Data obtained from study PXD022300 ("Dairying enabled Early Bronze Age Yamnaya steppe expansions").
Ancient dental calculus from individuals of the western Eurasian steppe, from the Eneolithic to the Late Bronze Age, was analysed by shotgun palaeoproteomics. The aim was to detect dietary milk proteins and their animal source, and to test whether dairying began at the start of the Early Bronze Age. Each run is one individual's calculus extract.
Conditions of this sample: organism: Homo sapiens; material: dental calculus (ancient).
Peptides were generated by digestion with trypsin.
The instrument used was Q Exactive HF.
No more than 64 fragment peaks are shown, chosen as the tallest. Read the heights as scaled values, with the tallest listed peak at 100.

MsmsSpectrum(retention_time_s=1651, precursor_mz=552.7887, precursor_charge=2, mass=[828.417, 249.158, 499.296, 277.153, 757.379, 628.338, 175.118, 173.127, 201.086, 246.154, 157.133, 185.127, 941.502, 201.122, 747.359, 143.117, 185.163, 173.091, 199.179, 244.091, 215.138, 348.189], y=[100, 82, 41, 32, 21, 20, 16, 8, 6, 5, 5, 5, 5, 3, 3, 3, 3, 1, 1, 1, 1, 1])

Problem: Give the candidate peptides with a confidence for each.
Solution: YLAEEPINR
Probability correct: 0.99

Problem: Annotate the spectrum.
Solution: y1 175.118, y4 499.296, y5 628.338, y6 757.379, y7 828.417, y8 941.502, b2 277.153, b3 348.189, a2 249.158, int LA-CO 157.133, int AE-CO 173.091, int LA 185.127, int AE 201.086

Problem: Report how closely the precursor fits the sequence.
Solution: The calculated m/z equals 552.7878; accordingly, the error equals +1.6 ppm.

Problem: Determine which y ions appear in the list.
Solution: y1, y4, y5, y6, y7 and y8.